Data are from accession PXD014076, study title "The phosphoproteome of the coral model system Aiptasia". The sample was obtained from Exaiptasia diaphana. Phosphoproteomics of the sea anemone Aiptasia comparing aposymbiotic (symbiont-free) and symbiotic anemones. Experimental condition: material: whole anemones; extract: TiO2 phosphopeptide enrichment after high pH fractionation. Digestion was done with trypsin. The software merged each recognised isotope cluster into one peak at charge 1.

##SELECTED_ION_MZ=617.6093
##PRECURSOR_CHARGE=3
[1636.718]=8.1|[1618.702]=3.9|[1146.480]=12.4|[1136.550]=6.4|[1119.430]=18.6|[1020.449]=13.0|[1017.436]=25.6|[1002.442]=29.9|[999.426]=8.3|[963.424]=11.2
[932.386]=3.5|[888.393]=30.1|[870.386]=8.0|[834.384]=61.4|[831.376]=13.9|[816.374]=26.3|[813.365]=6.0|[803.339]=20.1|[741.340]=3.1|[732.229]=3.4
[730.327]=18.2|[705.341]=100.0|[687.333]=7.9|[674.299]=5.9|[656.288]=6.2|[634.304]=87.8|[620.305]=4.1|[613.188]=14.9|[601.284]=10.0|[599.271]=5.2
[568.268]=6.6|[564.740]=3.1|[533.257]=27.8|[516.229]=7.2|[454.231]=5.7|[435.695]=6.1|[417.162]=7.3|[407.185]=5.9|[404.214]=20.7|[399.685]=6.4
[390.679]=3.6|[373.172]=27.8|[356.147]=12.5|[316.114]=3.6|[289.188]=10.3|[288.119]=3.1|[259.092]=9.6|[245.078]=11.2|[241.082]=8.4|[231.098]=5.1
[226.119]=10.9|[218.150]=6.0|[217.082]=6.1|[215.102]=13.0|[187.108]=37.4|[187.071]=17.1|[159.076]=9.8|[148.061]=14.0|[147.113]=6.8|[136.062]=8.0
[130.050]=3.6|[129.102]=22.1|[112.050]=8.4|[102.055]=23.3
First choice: DVKEEETGEEATEDAAK 0.99
Modified residues: none | Molecular formula: C74H119N19O36 | Protein match: Protein disulfide-isomerase (A0A913X8F3) | Position in protein: 500-516 | Termini: one end was not made by the enzyme | Residues whose order the peaks leave open: D1-V2, K3-E5
What each peak is:
ion	m/z
imm. E	102.055
y1-H2O	129.102
y1	147.113
TG internal	159.076
GE internal	187.071
a2	187.108
b2	215.102
ED-CO internal	217.082
y2	218.150
ET internal	231.098
EE-H2O internal	241.082
ED internal	245.078
EE internal	259.092
ETG internal	288.119
y3	289.188
GEE internal	316.114
y4	404.214
b7-H2O²⁺	407.185
EETG internal	417.162
b8-H2O²⁺	435.695
b4-H2O	454.231
y5-NH3	516.229
y5	533.257
b10-H2O²⁺	564.740
b5	601.284
y6	634.304
y7-H2O	687.333
y7	705.341
b6	730.327
b7-H2O	813.365
y8-H2O	816.374
b7	831.376
y8	834.384
b8-H2O	870.386
b8	888.393
y9	963.424
b9-H2O	999.426
y10-H2O	1002.442
b9	1017.436
y10	1020.449
b10	1146.480
y15-H2O	1618.702
y15	1636.718